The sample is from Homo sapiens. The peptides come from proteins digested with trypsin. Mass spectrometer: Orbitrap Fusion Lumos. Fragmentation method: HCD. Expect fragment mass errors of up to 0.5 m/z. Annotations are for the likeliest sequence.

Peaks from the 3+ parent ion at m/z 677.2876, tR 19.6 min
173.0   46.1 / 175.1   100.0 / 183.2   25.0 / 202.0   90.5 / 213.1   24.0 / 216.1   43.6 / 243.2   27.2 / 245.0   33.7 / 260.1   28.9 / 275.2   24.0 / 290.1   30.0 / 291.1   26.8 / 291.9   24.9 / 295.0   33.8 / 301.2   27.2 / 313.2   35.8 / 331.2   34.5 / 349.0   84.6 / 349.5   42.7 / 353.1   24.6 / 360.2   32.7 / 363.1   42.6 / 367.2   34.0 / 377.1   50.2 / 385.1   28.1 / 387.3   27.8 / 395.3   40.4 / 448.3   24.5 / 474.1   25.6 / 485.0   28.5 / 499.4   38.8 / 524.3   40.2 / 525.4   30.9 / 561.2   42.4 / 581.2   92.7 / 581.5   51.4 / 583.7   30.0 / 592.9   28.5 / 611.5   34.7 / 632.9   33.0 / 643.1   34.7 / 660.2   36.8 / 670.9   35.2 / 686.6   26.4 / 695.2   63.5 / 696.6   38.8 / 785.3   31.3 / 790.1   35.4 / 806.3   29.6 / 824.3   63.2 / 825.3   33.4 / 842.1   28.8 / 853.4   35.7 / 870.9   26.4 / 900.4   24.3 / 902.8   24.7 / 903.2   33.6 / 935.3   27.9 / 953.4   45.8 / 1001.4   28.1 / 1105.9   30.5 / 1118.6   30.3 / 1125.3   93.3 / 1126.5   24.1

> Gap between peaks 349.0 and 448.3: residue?
Spacing 99.3 -> valine (V), residue mass 99.1.

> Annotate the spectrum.
y1 175.1; b2 202.0; y2 290.1; b3 349.0; y3 377.1; b4 448.3; y4 524.3; y5 581.2; y6 695.2; y7-18 806.3; y7 824.3; y7 isotope 825.3; b16^2 870.9; y8-18 935.3; y8 953.4; y10 1125.3; y10 isotope 1126.5

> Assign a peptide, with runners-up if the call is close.
* NSFVNNTQGDEENGFSDR [confident]

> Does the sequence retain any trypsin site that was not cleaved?
None present.